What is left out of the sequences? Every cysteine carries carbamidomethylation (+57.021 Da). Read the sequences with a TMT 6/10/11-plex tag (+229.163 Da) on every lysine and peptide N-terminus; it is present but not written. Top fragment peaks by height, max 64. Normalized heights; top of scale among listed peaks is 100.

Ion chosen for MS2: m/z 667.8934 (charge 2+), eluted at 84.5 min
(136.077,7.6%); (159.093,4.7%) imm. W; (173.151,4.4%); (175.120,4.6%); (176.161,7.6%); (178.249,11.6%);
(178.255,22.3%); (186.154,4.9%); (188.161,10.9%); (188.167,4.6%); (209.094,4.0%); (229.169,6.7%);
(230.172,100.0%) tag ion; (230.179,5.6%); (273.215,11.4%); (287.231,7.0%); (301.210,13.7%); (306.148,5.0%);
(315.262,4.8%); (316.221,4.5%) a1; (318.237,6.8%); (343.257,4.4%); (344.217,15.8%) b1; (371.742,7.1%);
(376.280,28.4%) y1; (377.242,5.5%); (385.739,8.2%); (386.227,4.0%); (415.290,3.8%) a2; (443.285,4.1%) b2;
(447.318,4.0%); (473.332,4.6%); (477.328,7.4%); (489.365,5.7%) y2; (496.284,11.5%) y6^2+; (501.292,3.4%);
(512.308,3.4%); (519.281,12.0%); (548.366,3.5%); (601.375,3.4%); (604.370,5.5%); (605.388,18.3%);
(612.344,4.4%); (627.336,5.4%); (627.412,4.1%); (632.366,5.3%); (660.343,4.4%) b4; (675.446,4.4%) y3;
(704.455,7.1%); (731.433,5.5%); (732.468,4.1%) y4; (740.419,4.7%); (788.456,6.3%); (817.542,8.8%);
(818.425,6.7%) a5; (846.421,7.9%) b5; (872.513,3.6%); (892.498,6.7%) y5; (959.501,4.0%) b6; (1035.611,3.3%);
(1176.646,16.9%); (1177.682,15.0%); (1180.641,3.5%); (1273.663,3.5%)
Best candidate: NVCGWIK
Match probability: 99%
Mods: only the fixed ones
Formula: C55[13C]8H101N13[15N]2O14S
Precursor error: +10.5 ppm
Taxon: Desulfitobacterium hafniense
Measured neutral mass: 1333.772 Da
Stretches of unproven order: none

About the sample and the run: Material from Desulfitobacterium hafniense DCB-2 was analysed. Experimental condition: strain: DCB-2; material: cells; extract: OFF-Gel peptide fraction; fraction: 12. Proteins were proteolysed with trypsin. The fragmentation method was HCD, and the measurements were made on Orbitrap Fusion Lumos.